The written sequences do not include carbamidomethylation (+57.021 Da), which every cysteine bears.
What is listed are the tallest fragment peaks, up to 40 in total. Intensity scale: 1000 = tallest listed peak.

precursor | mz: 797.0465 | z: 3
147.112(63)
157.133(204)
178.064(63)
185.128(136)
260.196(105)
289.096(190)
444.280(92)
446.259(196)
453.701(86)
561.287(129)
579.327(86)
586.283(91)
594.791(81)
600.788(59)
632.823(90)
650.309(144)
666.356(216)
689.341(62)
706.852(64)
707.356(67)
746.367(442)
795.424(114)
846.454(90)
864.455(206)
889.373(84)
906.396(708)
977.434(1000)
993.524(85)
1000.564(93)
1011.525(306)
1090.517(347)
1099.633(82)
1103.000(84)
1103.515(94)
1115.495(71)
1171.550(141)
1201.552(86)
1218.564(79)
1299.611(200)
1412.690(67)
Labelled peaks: 147.112 = y1+; 260.196 = y2+; 446.259 = y4+; 561.287 = y5+; 689.341 = y6+; 746.367 = y7+; 906.396 = y8+; 453.701 = y8++; 977.434 = y9+; 1090.517 = y10+; 1218.564 = y11+; 1103.000 = y20++; 185.128 = b2+; 579.327 = b6+; 666.356 = b7+; 864.455 = b9+; 1011.525 = b10+; 1171.550 = b11+; 586.283 = b11++; 1299.611 = b12+; 650.309 = b12++; 1412.690 = b13+; 706.852 = b13++; 889.373 = y8-NH3+; 1201.552 = y11-NH3+; 600.788 = y11-H2O++; 157.133 = a2+; 289.096 = internal CQ; 707.356 = b13++ isotope
Best match: ALSAVHSPTFCQLACGQDGQ[Deamidated]LK
Estimated probability: 99%
Modified residues: deamidation on Q20
Chemical formula: C101H161N29O34S2
Calculated mass: 2388.1202 Da
Intensity explained: 86%
Bonds covered: 15 of 21

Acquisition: Taxonomy: Homo sapiens. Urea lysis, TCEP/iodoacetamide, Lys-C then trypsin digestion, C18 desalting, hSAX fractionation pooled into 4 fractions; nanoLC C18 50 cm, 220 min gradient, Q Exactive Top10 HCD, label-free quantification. The sample: strain: NB4; material: cells; medium: RPMI-1640; method: label-free nanoLC-MS/MS, Q Exactive, Top10 HCD. Cleavage enzyme: trypsin. Fragmentation used: HCD.